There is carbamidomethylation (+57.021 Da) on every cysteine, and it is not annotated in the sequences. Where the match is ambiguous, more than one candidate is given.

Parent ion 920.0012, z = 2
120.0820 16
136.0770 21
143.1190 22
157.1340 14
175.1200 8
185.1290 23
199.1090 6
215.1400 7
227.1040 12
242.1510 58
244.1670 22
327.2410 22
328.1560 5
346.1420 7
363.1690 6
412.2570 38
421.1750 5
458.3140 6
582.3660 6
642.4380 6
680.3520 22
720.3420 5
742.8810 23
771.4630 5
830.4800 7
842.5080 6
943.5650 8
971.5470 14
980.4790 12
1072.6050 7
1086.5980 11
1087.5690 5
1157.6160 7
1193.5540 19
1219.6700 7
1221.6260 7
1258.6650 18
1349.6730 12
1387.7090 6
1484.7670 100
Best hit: ALGIPETADEAEALGIIR
Conf.: secure
Modified residues: none
Formula: C80H135N21O28
Calculated mass: 1837.9785 Da
Mass error: +5.1 ppm
Explained intensity: 53%
Backbone bonds with an ion: 13 of 17
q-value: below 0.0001
Neutral mass: 1837.988 Da
Stretches of unproven order: A1-L2, A13-L14, G15-I17
Annotated peaks: 175.1200 y1, 458.3140 y4, 642.4380 y6, 771.4630 y7, 842.5080 y8, 971.5470 y9, 1086.5980 y10, 1157.6160 y11, 1258.6650 y12, 1387.7090 y13, 1484.7670 y14, 742.8810 y14++, 185.1290 b2, 242.1510 b3, 157.1340 a2, 199.1090 internal PE-CO, 227.1040 internal PE

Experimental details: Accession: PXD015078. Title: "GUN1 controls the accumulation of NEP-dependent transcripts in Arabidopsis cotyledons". Sample source (organism): Arabidopsis thaliana. Soluble proteins from ground 6 DAS seedlings in HEPES buffer, short SDS-PAGE, in-gel trypsin digestion; nanoLC on a 40 cm C18 column, 60 min gradient, Q Exactive HF DDA (top 30). Recorded for this sample: strain: Col-0; genotype: wild type; material: seedlings (cotyledons); treatment: none (no lincomycin); time: 6 days after sowing; extract: soluble protein fraction. Digestion was done with trypsin.